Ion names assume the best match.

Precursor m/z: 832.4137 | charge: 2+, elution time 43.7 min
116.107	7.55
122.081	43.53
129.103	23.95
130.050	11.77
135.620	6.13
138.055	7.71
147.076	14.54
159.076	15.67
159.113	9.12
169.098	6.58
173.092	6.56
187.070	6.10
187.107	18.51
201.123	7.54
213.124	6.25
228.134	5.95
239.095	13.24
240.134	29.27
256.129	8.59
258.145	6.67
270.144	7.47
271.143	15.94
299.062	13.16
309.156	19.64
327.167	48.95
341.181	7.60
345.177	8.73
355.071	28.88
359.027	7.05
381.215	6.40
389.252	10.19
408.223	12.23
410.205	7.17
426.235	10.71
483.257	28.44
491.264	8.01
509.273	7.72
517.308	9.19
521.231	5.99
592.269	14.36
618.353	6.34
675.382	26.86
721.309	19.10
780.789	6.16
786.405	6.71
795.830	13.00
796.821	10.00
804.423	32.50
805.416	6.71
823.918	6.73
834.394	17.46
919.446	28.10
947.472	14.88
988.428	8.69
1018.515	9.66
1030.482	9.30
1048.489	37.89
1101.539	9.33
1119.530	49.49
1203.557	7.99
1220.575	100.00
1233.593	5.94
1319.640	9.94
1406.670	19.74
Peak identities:
y3	389.252
y4	517.308
y5	618.353
y6	675.382
y7	804.423
y8	919.446
y9	1048.489
y10	1119.530
y11	1220.575
y12	1319.640
y13	1406.670
b2	159.076
b3	258.145
b4	345.177
y7-H2O	786.405
y9-H2O	1030.482
y11-NH3	1203.557
b3-H2O	240.134
b4-H2O	327.167
b5-H2O	426.235
int(SV-CO)	159.113
int(SV-H2O)	169.098
int(TA)	173.092
int(EG)	187.070
int(SV)	187.107
int(VT)	201.123
Top candidate: ASVSVTAEDEGTQRLT (99%)
Theoretical neutral mass: 1662.8061 Da; Mass error: +4.1 ppm; Intensity explained: 53%; Cleavages seen: 12 of 15; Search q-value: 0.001; Protein: Intercellular adhesion molecule 1 (ICAM1, P05362); Residues: 274-289; Measured neutral mass: 1662.813 Da

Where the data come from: Origin (species): Homo sapiens. Recorded for this sample: material: EBV-transformed B cell line, HLA-DQ peptidome. Digestion protocol: none (no protease). Spectra were acquired by HCD fragmentation; the instrument was Q Exactive.